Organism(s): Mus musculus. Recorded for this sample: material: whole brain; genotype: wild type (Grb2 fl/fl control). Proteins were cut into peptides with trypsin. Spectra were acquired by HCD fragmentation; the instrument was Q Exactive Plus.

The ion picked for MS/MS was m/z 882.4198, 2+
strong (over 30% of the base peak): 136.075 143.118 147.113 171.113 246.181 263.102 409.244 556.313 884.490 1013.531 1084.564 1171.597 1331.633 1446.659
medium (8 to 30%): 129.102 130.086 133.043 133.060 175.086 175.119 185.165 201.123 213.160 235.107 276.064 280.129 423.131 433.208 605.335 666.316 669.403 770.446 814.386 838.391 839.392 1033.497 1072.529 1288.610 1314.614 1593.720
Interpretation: AVFDC(cam)SAENTLFYVK
Reliability: 99%
PTMs: carbamidomethylation on C5
Theoretical neutral mass: 1762.8236 Da
Intensity explained: 84%
Bond coverage: 13 of 14
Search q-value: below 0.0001
Source protein: P2Y purinoceptor 12 (P2ry12, Q9CPV9)
Organism: Mus musculus
Order not shown by the fragments: A1-V2
Annotated peaks: 143.118 (a2+) | 171.113 (b2+) | 556.313 (y4+) | 1171.597 (y10+) | 409.244 (y3+) | 1446.659 (y12+) | 1084.564 (y9+) | 147.113 (y1+) | 1013.531 (y8+) | 1331.633 (y11+) | 136.075 (immonium Y) | 246.181 (y2+) | 884.490 (y7+) | 263.102 (FD internal) | 129.102 (y1-H2O+) | 130.086 (y1-NH3+) | 423.131 (FDC(cam) internal) | 1593.720 (y13+) | 133.043 (immonium C(cam)) | 669.403 (y5+) | 770.446 (y6+) | 433.208 (b4+) | 276.064 (DC(cam) internal) | 666.316 (y11++) | 1314.614 (y11-NH3+) | 235.107 (FD-CO internal) | 838.391 (y14-NH3++)